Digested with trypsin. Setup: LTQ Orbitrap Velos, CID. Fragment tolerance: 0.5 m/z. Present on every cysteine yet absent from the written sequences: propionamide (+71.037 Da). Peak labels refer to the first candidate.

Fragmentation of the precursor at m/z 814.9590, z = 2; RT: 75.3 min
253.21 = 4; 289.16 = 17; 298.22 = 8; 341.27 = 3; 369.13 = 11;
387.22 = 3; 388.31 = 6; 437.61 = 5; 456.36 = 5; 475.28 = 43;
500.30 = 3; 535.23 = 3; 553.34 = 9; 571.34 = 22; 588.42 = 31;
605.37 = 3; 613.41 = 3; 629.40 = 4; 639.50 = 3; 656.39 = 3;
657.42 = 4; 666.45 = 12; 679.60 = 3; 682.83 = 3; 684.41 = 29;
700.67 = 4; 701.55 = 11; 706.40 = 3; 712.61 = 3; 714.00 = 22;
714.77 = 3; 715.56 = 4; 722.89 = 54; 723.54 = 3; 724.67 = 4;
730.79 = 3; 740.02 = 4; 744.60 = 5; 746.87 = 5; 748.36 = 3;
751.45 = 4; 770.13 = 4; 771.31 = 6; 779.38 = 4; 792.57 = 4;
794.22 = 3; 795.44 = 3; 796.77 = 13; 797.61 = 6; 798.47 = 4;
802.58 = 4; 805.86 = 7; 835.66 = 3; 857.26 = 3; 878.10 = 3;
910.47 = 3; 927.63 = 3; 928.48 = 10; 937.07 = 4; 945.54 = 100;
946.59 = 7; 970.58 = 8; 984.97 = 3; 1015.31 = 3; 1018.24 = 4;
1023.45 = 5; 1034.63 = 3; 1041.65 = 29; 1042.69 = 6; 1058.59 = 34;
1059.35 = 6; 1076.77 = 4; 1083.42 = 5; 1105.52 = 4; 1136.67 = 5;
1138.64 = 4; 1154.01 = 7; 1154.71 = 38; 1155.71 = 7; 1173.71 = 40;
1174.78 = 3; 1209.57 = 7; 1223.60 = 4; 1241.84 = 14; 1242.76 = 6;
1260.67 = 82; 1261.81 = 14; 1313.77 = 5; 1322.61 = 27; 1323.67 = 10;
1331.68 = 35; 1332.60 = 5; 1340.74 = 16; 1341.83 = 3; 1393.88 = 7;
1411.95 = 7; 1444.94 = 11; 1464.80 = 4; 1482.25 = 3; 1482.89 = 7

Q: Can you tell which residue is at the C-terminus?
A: That is lysine (K).

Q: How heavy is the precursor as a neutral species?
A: A neutral mass of 1627.903 Da follows from (m/z − 1.00728) × 2.

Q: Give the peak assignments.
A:
  945.54 y9
  1260.67 y12
  722.89 y14^2+
  475.28 y5
  1173.71 y11
  1154.71 b11
  1331.68 y13
  1058.59 y10
  588.42 y6
  684.41 b7
  1041.65 b10
  1322.61 b13-H2O
  571.34 b6
  714.00 y14-H2O^2+
  289.16 y3
  1340.74 b13
  1261.81 y12 13C
  1241.84 b12
  666.45 b7-H2O or y13^2+
  1444.94 y14
  701.55 y7
  369.13 b4
  1323.67 b13-H2O 13C
  928.48 b9
  553.34 b6-H2O
  298.22 b3
  946.59 y9 13C
  1482.89 b15
  1042.69 b10 13C
  388.31 y4
  1136.67 b11-H2O
  1023.45 b10-H2O
  1332.60 y13 13C
  456.36 b5
  1313.77 y13-H2O
  1223.60 b12-H2O
  1464.80 b15-H2O
  656.39 a7
  795.44 b8-H2O
  910.47 b9-H2O
  1341.83 b13 13C
  1174.78 y11 13C
  341.27 a4

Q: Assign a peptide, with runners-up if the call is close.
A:
#1 ALLASDIEDILSVAAK [99%]

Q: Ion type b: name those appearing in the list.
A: b3, b4, b5, b6, b7, b9, b10, b11, b12, b13 and b15.

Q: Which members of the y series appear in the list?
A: y3, y4, y5, y6, y7, y9, y10, y11, y12, y13 and y14.

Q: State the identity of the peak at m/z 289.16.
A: You are looking at y3 at m/z 289.16, which corresponds to the last 3 residues (AAK), charge 1+.